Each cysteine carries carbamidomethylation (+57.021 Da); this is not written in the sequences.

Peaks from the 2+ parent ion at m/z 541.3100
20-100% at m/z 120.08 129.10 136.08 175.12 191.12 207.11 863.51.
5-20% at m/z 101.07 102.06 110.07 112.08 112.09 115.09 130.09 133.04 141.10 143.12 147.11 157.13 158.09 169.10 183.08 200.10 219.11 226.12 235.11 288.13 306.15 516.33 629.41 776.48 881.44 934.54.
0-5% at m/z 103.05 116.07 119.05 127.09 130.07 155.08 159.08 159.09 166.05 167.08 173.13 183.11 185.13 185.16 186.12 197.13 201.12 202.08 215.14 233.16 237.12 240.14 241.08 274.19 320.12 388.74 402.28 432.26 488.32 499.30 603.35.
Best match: FASFINKVR (almost certain)
Chemical formula: C51H80N14O12
Monoisotopic mass: 1080.6080 Da
Precursor error: -2.4 ppm
From protein: Keratin, type II cuticular Hb2 (KRT82, Q9NSB4)
Organism: Homo sapiens
Matched peaks: 120.08 = Imm-F; 175.12 = y1; 863.51 = y7; 191.12 = a2; 207.11 = SF-CO internal; 629.41 = y5; 516.33 = y4; 219.11 = b2; 934.54 = y8; 776.48 = y6; 288.13 = b3-H2O; 235.11 = SF internal; 306.15 = b3; 112.09 = Imm-R-NH3; 158.09 = y1-NH3; 274.19 = y2; 432.26 = y7²⁺; 388.74 = y6²⁺; 499.30 = y4-NH3; 402.28 = y3; 159.08 = AS internal

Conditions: The sample analysed here came from Homo sapiens. Sample conditions: material: peripheral blood mononuclear cells; treatment: inflammatory stimulation; extract: nuclear proteins; method: Q Exactive LC-MS/MS. Protease for the digest: trypsin. Frag. method: HCD.